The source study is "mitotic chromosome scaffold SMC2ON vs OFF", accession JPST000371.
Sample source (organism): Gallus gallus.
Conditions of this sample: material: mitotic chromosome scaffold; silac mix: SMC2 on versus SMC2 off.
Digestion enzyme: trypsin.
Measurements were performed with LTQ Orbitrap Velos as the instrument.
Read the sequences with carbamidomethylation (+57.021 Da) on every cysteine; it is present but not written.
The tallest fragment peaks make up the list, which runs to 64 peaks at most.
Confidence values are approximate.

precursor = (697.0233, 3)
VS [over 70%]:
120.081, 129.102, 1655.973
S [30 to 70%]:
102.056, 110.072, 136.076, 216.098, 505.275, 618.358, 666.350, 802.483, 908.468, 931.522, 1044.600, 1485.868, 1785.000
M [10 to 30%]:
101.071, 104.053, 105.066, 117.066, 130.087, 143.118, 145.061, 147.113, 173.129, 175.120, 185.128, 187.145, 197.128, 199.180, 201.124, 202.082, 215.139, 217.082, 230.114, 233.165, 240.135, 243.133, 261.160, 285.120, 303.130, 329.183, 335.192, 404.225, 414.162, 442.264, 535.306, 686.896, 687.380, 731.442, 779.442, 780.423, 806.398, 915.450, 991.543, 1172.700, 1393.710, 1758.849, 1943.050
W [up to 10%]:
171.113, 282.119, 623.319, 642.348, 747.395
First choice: SQLFFLTDTQELMTVSTK, probability 99%
Share of listed intensity explained: 31%; Bond coverage: 9 of 17; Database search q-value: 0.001; Organism: Gallus gallus; Neutral mass: 2088.048 Da; Stretches of unproven order: S1-Q2, L6-Q10, T14-V15, S16-T17
Fragment ions: 101.071 is Imm-Q, 102.056 is Imm-E, 104.053 is Imm-M, 120.081 is Imm-F, 129.102 is y1-H2O, 130.087 is y1-NH3, 147.113 is y1, 216.098 is b2, 329.183 is b3, 335.192 is y3, 535.306 is y5, 623.319 is b5, 666.350 is y6, 779.442 is y7, 908.468 is y8